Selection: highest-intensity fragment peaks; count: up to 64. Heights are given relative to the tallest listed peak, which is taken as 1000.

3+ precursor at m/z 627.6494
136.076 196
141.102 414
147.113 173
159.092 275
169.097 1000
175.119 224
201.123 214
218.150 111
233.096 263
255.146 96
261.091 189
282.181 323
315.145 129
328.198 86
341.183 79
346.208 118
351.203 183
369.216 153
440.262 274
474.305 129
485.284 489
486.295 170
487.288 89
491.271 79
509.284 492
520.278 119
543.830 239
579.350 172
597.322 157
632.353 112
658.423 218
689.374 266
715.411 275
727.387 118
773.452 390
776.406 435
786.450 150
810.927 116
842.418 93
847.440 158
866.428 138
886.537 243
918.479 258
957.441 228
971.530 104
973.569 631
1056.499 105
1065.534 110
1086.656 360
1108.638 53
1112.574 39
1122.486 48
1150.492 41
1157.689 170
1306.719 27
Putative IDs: {"MEWQLKAQELDPAGHK": 0.90}
Modifications: none
Molecular formula: C83H129N23O25S
Precursor mass error: +0.7 ppm
Taxon: Mus musculus
Order not shown by the fragments: M1-E2, W3-Q4, A7-D11, P12-H15
Assignments: 147.113 is y1, 159.092 is imm W, 233.096 is a2, 255.146 is y5++, 261.091 is b2, 509.284 is y5, 597.322 is y11++, 810.927 is y14++, 1065.534 is y10, 1306.719 is y12

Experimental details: Biological source: Mus musculus. Experimental condition: material: nuclear extract; extract: GFP-trap immunoprecipitate. Protease: trypsin. Instrument: Q Exactive HF-X, HCD.